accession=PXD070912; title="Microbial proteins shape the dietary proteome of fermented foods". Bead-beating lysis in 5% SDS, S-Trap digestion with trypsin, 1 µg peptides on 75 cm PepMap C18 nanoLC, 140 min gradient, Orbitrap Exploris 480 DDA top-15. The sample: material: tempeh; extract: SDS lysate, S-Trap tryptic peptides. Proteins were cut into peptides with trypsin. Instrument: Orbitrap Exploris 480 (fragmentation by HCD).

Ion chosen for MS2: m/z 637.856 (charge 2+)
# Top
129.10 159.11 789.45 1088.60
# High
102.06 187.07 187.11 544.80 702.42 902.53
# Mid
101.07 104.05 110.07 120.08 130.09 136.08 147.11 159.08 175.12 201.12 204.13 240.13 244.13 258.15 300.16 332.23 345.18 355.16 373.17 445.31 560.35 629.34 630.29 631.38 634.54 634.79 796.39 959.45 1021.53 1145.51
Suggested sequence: SVGELSAADLKGK
Posterior probability: 0.99
Also possible: -
Mods: none
Elemental formula: C54H95N15O20
Cleavages seen: 11 of 12
Residues the ladder does not order: S1-V2
Fragment matches:
m/z 102.06: E immonium
m/z 129.10: y1-H2O
m/z 130.09: y1-NH3
m/z 147.11: y1
m/z 159.11: a2
m/z 187.07: int(GE)
m/z 187.11: b2
m/z 201.12: int(LS)
m/z 204.13: y2
m/z 244.13: b3
m/z 300.16: int(GEL)
m/z 332.23: y3
m/z 355.16: b4-H2O
m/z 373.17: b4
m/z 445.31: y4
m/z 544.80: y11^2+
m/z 560.35: y5
m/z 629.34: p-NH3^2+
m/z 631.38: y6
m/z 702.42: y7
m/z 789.45: y8
m/z 902.53: y9
m/z 1088.60: y11